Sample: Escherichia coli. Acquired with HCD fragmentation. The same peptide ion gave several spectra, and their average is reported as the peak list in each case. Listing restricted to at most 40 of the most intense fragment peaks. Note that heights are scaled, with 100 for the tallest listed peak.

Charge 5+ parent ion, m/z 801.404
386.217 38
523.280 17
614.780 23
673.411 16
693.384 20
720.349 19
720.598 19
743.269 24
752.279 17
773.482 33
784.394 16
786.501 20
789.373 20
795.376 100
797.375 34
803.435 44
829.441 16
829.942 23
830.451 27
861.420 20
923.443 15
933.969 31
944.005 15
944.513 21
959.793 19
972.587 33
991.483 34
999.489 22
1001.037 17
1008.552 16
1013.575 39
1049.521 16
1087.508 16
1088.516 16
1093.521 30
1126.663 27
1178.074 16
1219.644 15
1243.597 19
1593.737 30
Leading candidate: LAKEFDVPLLPFFMEEVYLKPQWMQDDGIHPNR
Est. probability: 90%
PTMs: none
Elemental formula: C187H276N44O50S2
Calculated mass: 4001.9848 Da
Intensity explained: 36%
Backbone bonds with an ion: 12 of 32
Protein's organism: Escherichia coli
Stretches of unproven order: L1-V7, P8-L9, P11-F13, E15-V17, Y18-L19, P21-Q25, G28-I29, P31-R33
Fragment matches:
y3: 386.217
y4: 523.280
y6: 693.384
y13 2+: 797.375
b7: 803.435
y14 2+: 861.420
y8: 923.443
y23 3+: 959.793
y16 2+: 999.489
b9: 1013.575
b10: 1126.663
y19 2+: 1178.074
y20 2+: 1243.597
y13: 1593.737